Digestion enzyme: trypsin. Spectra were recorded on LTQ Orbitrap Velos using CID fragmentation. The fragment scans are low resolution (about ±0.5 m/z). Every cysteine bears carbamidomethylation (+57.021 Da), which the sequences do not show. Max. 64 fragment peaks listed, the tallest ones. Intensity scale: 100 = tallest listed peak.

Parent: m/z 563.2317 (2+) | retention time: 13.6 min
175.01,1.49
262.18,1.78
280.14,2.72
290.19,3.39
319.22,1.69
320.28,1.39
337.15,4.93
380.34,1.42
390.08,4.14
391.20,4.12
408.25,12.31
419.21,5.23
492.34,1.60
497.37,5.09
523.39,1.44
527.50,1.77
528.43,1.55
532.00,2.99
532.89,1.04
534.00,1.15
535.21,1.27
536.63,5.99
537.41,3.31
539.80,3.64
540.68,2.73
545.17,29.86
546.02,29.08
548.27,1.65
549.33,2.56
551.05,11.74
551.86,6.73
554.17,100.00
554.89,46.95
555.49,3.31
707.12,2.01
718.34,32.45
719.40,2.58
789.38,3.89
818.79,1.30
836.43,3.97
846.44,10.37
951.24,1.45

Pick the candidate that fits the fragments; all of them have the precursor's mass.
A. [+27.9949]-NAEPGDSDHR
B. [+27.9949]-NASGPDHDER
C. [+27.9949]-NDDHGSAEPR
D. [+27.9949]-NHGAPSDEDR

Answer: D
Matches (b and y ions) = 4 for A, 5 for B, 4 for C and 14 for D.

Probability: 0.85
Ions assigned: [(290.19, "y2"), (419.21, "y3"), (718.34, "y6"), (789.38, "y7"), (846.44, "y8"), (280.14, "b2"), (337.15, "b3"), (408.25, "b4"), (836.43, "b8"), (390.08, "b4-H2O"), (554.17, "precursor-H2O++"), (719.40, "y6 isotope")]